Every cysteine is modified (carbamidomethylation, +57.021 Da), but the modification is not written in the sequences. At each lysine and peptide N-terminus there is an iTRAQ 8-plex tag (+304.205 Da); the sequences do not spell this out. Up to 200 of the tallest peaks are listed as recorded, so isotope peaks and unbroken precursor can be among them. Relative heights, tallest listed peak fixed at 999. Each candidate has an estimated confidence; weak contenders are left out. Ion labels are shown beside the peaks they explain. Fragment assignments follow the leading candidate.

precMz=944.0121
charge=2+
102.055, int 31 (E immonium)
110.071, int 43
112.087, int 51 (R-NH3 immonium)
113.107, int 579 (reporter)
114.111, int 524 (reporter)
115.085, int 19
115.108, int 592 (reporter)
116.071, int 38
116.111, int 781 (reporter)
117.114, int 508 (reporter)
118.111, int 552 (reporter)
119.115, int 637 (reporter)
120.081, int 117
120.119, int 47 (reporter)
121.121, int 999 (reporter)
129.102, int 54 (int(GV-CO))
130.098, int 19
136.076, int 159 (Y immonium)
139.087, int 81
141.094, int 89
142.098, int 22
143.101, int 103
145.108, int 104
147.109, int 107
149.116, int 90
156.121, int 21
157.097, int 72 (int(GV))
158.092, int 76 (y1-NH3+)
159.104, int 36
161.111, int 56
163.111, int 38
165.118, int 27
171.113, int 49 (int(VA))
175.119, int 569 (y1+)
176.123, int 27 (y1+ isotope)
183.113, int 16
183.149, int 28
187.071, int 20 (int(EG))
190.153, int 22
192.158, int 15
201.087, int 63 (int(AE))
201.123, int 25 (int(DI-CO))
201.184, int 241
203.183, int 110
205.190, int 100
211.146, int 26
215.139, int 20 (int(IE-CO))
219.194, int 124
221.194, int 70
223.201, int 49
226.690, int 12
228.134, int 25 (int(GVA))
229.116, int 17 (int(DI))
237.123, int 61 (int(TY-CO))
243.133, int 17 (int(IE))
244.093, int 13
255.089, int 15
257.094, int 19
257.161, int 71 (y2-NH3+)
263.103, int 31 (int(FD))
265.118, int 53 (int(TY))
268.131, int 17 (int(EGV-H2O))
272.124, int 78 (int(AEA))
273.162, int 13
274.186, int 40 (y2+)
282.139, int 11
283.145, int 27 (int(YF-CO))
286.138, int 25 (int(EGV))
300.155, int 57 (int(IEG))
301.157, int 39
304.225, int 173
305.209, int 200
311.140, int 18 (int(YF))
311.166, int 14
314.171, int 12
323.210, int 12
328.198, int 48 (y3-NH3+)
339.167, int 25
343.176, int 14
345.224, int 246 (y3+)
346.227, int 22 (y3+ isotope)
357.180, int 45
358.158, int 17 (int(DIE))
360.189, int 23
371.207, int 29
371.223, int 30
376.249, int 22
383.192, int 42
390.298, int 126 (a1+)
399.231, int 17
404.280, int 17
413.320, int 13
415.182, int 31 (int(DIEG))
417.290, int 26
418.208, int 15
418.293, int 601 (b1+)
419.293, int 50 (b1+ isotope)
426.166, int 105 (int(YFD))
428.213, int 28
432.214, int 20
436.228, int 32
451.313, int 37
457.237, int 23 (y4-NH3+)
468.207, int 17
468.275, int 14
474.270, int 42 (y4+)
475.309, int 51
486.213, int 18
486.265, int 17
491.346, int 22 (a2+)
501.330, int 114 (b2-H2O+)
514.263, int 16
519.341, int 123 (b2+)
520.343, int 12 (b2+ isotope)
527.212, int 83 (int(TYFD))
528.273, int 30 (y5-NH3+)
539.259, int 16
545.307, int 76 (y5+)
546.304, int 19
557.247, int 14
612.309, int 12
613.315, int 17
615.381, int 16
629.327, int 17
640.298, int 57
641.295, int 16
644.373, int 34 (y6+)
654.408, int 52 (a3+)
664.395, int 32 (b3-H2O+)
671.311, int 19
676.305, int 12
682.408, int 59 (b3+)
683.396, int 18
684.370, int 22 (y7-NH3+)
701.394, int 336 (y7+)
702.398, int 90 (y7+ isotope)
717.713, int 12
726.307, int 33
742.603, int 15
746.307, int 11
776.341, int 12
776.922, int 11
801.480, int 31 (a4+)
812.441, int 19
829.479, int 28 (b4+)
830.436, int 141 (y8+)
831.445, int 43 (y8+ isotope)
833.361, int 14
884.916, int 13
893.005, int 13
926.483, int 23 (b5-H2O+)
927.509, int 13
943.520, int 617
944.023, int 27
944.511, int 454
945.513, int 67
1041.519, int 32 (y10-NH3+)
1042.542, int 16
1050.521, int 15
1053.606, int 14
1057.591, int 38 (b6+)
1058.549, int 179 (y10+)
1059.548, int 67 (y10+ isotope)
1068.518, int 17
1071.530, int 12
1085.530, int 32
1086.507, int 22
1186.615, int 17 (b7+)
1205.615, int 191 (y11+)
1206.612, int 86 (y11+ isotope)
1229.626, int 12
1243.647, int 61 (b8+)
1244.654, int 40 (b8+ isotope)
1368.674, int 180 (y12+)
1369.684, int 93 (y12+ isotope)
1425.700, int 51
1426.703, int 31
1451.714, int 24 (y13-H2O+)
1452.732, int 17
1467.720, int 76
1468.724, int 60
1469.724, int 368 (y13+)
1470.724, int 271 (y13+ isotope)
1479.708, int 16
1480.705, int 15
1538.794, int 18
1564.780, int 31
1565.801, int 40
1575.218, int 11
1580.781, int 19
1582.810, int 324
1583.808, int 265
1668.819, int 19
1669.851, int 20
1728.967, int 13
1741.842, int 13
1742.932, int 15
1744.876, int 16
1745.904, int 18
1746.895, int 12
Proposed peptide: LTYFDIEGVAEAVR (near certain, 99%)
Mods: only the fixed ones
Theoretical neutral mass: 1886.0092 Da
From protein: Glutathione S-transferase (PTTT1_LOCUS40471, A0A8J9XAF6)
Organism: Phaeodactylum tricornutum
Precursor neutral mass: 1886.010 Da

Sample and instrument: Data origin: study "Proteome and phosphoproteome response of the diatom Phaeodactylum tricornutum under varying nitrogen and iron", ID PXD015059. Species of origin: Phaeodactylum tricornutum. Sample details: material: cells. The digestion used trypsin. The spectra were recorded on LTQ Orbitrap Velos.